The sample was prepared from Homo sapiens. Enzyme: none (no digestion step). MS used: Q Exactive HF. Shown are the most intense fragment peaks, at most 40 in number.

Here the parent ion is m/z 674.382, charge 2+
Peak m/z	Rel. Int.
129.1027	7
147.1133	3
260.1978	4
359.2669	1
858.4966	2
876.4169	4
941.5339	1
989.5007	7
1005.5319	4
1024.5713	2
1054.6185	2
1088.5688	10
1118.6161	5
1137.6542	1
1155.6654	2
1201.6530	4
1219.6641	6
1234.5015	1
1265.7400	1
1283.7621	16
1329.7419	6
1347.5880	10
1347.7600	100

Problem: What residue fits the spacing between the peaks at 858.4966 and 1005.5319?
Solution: The observed gap, 147.0353, agrees with the residue mass of methionine (M) with oxidation, 147.0354.

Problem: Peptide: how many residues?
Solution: 11 amino acid residues.

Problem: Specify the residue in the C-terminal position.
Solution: It is lysine (K).

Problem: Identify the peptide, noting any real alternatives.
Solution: KTIM[+15.9949]EEQLVLK
ID confidence: 0.99

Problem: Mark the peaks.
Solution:
| m/z | ion |
|---|---|
| 129.1027 | y1-H2O |
| 147.1133 | y1 |
| 260.1978 | y2 |
| 359.2669 | y3 |
| 858.4966 | y7 |
| 876.4169 | b7 |
| 941.5339 | y8-CH4SO |
| 989.5007 | b8 |
| 1005.5319 | y8 |
| 1024.5713 | b9-CH4SO |
| 1054.6185 | y9-CH4SO |
| 1088.5688 | b9 |
| 1118.6161 | y9 |
| 1137.6542 | b10-CH4SO |
| 1155.6654 | y10-CH4SO |
| 1201.6530 | b10 |
| 1219.6641 | y10 |
| 1347.7600 | parent |

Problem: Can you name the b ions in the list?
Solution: b7, b8, b9 and b10.

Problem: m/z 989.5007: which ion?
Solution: m/z 989.5007 is b8: the first 8 residues (KTIMEEQL), charge 1+.

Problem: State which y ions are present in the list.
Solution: y1, y2, y3, y7, y8, y9 and y10.

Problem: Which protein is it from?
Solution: Complex I assembly factor ACAD9, mitochondrial (ACAD9, Q9H845), residues 521 to 531.